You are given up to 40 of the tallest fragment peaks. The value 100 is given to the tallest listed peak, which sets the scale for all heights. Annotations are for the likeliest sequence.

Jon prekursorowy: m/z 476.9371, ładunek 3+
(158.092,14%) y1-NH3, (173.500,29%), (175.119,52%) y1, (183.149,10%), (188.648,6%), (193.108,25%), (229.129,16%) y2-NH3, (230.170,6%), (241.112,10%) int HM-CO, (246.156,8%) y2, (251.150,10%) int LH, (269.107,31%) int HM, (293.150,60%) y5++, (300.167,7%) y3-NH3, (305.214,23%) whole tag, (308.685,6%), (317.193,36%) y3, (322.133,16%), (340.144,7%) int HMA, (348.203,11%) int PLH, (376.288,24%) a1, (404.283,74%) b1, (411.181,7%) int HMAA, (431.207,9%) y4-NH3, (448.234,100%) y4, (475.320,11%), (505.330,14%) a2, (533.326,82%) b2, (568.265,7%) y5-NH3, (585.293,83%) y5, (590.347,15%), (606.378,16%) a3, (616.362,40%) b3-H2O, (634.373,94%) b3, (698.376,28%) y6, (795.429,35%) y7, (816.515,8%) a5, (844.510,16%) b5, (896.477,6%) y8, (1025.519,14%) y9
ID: [TMTpro]-VETPLHMAAR
Match confidence: 0.99
Formula: C56[13C]7H106N16[15N]2O17S; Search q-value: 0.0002; Protein match: Ankyrin 1 (Ank1, A0A8I5ZJ94); Location: 470-479; Taxon: Rattus norvegicus; Order taken from the database: none

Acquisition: The sample was sourced from Rattus norvegicus. Sample conditions: material: whole brain. The peptides result from digestion with trypsin. Mass spectrometer: Orbitrap Fusion. Fragmentation method: HCD.